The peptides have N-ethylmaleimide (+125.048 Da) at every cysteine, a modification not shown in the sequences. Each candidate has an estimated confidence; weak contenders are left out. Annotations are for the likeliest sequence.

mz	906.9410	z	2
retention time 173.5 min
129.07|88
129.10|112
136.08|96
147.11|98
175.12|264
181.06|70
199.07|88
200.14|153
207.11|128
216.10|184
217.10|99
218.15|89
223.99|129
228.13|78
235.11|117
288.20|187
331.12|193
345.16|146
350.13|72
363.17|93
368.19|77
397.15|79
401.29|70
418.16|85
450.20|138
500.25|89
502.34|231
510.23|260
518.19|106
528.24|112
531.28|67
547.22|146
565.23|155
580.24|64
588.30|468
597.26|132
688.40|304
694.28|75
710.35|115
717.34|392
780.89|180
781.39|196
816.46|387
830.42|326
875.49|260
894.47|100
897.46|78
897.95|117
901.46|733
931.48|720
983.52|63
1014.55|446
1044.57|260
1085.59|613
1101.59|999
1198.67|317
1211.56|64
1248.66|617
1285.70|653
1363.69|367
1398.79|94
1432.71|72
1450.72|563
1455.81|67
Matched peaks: 175.12: y1 +R, 288.20: y2 +L, 401.29: y3 +L, 502.34: y4 +T, 688.40: y6 +GE, 816.46: y7 +Q, 931.48: y8 +D, 1044.57: y9 +L, 1101.59: y10 +G, 1248.66: y11 +F, 1363.69: y12 +D, 1450.72: y13 +S, 235.11: b2 +FS, 363.17: b3 +Q, 450.20: b4 +S, 565.23: b5 +D, 1432.71: y13-H2O, 780.89: y14-H2O++, 781.39: y14-NH3++, 217.10: b2-H2O, 345.16: b3-H2O, 547.22: b5-H2O, 694.28: b6-H2O, 207.11: a2, 216.10: int. SQ, 331.12: int. QSD, 350.13: int. SDF, 418.16: int. SQSD
Putative IDs: {"FSQSDFGLDQGETLLR": "very high, 99%"}
Calculated monoisotopic mass: 1811.8690 Da
Precursor mass error: -0.9 ppm
Intensity explained: 51%
Backbone bonds with an ion: 13 of 15
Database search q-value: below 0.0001
Protein: Short stop, isoform H (shot, A1Z9J3)
Taxon: Drosophila melanogaster
Measured neutral mass: 1811.867 Da
Order not fixed by the main ion series: F1-S2, G11-E12

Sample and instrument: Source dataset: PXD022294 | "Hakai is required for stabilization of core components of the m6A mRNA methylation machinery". Source species: Drosophila melanogaster. The protease here was trypsin. Instrument used: Q Exactive Plus. Fragmentation used: HCD.